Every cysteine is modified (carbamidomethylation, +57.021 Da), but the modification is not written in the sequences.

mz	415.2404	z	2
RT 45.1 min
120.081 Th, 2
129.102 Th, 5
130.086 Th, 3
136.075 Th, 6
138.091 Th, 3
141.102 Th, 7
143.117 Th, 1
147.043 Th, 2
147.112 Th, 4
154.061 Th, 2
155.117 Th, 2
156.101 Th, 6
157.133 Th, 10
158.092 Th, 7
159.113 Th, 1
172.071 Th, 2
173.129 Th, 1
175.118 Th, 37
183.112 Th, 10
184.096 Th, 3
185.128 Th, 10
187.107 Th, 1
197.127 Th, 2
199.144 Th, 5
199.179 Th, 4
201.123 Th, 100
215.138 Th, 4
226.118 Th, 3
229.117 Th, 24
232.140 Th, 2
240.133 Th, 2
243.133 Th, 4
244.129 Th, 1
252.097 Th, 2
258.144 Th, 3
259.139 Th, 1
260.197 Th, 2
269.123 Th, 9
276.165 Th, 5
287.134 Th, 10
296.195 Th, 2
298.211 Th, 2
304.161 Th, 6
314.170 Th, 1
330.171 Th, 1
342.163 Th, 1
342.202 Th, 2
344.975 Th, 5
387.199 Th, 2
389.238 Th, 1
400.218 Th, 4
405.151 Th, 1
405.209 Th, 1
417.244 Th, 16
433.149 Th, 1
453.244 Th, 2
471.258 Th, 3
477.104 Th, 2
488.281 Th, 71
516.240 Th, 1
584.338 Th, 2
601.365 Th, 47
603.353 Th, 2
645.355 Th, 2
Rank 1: DLIAIER
Probability: 95%
PTMs: none
Theoretical neutral mass: 828.4705 Da
Error: -5.1 ppm
Intensity explained: 74%
Measured neutral mass: 828.466 Da
Assignments:
201.12 → a2
488.28 → y4
601.37 → y5
175.12 → y1
229.12 → b2
417.24 → y3
287.13 → y2-NH3
157.13 → int. IA-CO
185.13 → int. IA
158.09 → y1-NH3
304.16 → y2
215.14 → int. IE-CO
400.22 → y3-NH3
243.13 → int. IE
471.26 → y4-NH3
342.20 → b3
584.34 → y5-NH3
298.21 → int. LIA
314.17 → int. AIE

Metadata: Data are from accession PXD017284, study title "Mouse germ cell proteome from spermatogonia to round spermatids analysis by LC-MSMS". The specimen is from Mus musculus. Recorded for this sample: material: male germ cells; fraction: fraction 1. Proteins were subjected to digestion with trypsin. Fragmentation: HCD; instrument: Q Exactive HF.